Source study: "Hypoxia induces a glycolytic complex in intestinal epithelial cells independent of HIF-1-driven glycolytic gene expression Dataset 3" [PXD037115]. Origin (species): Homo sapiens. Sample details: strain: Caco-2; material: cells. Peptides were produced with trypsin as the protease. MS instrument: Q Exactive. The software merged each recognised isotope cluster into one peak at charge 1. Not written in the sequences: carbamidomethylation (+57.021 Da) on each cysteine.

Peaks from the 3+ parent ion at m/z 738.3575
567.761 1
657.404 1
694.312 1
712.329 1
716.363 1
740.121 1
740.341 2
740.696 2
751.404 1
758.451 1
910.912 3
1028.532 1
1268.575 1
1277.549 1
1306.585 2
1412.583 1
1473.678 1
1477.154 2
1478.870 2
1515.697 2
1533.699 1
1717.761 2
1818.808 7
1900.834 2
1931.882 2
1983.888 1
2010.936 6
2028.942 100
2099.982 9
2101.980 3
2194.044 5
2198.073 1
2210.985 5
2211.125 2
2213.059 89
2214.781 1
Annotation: 751.404 y7 | 1306.585 b13 | 1515.697 y15 | 1533.699 b16 | 1717.761 y17 | 1818.808 y18 | 1931.882 y19 | 2010.936 y20-H2O | 2028.942 y20 | 2099.982 y21 | 2213.059 parent
Leading candidate: LAPITSDPTEATAVGAVEASFK, carrying a calcium ion in place of two protons (+37.947 Da) at an undetermined site
Conf.: tentative